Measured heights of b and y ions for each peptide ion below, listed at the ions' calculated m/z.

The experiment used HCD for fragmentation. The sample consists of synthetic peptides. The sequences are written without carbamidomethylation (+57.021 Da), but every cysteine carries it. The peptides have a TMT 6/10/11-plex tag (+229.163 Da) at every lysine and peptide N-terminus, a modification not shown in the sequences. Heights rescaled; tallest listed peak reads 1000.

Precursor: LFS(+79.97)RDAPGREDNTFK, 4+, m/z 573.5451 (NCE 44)
343.254 = 280 b1
376.276 = 1000 y1
490.323 = 100 b2
523.344 = 390 y2
598.317 = 120 y8++
624.392 = 130 y3
646.843 = 230 y9++
682.362 = 200 y10++
719.856 = 190 b10++
738.435 = 240 y4
739.875 = 50 y11++
853.462 = 30 y5

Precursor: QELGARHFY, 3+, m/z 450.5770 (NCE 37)
120.081 = 1000 imm. F
182.081 = 110 y1
329.150 = 50 y2
358.229 = 450 b1
442.761 = 550 b6++
466.208 = 40 y3
487.271 = 620 b2
511.291 = 100 b7++
600.355 = 90 b3
622.310 = 30 y4
657.377 = 130 b4
693.347 = 30 y5
728.414 = 140 b5
750.368 = 240 y6
863.452 = 20 y7
884.515 = 80 b6
992.495 = 20 y8

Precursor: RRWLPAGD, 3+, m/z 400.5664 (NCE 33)
134.045 = 1000 y1
191.066 = 641 y2
262.103 = 51 y3
271.690 = 154 b2++
359.156 = 205 y4
364.730 = 282 b3++
386.271 = 77 b1
421.272 = 398 b4++
469.798 = 539 b5++
505.316 = 628 b6++
533.827 = 474 b7++

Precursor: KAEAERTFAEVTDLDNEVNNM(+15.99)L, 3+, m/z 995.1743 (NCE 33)
132.102 = 20 y1
279.137 = 360 y2
393.180 = 180 y3
394.258 = 40 b3++
494.297 = 20 b5++
507.223 = 130 y4
572.348 = 70 b6++
587.428 = 100 b1
606.292 = 40 y5
622.872 = 30 b7++
696.406 = 50 b8++
731.925 = 90 b9++
796.446 = 410 b10++
845.980 = 200 b11++
896.504 = 190 b12++
954.017 = 1000 b13++
987.588 = 60 b5
1010.559 = 250 b14++
1068.073 = 600 b15++
1125.094 = 340 b16++
1189.616 = 780 b17++
1239.150 = 260 b18++
1296.171 = 140 b19++
1353.193 = 110 b20++